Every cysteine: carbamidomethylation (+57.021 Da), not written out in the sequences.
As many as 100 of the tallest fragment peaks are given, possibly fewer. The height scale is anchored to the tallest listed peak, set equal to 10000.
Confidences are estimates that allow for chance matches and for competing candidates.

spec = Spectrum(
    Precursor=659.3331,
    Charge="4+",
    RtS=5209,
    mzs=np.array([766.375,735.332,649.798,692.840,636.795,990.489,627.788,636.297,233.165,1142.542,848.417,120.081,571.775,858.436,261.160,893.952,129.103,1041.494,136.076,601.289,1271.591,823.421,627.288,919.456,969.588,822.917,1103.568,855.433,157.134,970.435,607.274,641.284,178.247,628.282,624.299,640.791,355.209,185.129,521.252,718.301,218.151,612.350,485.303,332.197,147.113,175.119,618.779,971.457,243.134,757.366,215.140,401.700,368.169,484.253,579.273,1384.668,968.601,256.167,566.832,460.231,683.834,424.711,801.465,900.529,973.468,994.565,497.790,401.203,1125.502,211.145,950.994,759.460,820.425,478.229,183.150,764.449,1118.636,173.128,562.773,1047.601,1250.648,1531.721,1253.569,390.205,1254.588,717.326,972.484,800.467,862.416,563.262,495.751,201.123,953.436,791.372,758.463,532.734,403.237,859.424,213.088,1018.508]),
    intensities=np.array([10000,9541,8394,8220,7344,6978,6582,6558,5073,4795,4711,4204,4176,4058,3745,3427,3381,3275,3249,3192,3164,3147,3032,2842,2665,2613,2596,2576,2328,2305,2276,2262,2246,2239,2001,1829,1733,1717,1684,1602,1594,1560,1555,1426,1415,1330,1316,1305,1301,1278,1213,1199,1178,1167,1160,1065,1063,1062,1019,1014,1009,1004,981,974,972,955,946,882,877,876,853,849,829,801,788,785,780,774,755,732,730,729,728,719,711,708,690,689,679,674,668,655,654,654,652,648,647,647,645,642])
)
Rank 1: KEGYEQIAAIFLETADNEKEHAK
Confidence in the match: high
Modified residues: none
Molecular formula: C116H180N30O40
Intensity explained: 74%
Bond coverage: 17 of 22
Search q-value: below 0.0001
Peak assignments: [(147.11, "y1"), (218.15, "y2"), (355.21, "y3"), (484.25, "y4"), (612.35, "y5"), (855.43, "y7"), (1041.49, "y9"), (521.25, "y9++"), (1142.54, "y10"), (571.78, "y10++"), (1271.59, "y11"), (636.30, "y11++"), (1384.67, "y12"), (692.84, "y12++"), (766.38, "y13++"), (822.92, "y14++"), (858.44, "y15++"), (893.95, "y16++"), (478.23, "b4"), (607.27, "b5"), (735.33, "b6"), (368.17, "b6++"), (848.42, "b7"), (424.71, "b7++"), (919.46, "b8"), (460.23, "b8++"), (990.49, "b9"), (495.75, "b9++"), (1103.57, "b10"), (1250.65, "b11"), (129.10, "y1-H2O"), (201.12, "y2-NH3"), (953.44, "y8-NH3"), (562.77, "y10-H2O++"), (563.26, "y10-NH3++"), (1253.57, "y11-H2O"), (627.29, "y11-H2O++"), (627.79, "y11-NH3++"), (683.83, "y12-H2O++"), (757.37, "y13-H2O++"), (717.33, "b6-H2O"), (718.30, "b6-NH3"), (972.48, "b9-H2O"), (973.47, "b9-NH3"), (820.43, "a7"), (157.13, "int(IA-CO)"), (185.13, "int(IA)"), (215.14, "int(LE-CO)"), (233.17, "int(IF-CO)"), (243.13, "int(LE)"), (256.17, "int(IAA)"), (261.16, "int(IF)"), (332.20, "int(AIF)"), (390.21, "int(FLE)"), (403.24, "int(AAIF)"), (120.08, "imm. F"), (136.08, "imm. Y"), (636.80, "y11++ isotope"), (823.42, "y14++ isotope")]

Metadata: Organism: Moorella thermoacetica ATCC 39073. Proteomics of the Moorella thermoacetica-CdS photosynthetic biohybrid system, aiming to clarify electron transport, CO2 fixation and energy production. Experimental condition: strain: ATCC 39073. Proteolytic enzyme: trypsin. Peptides were fragmented with HCD and the spectra were recorded on Orbitrap Fusion Lumos.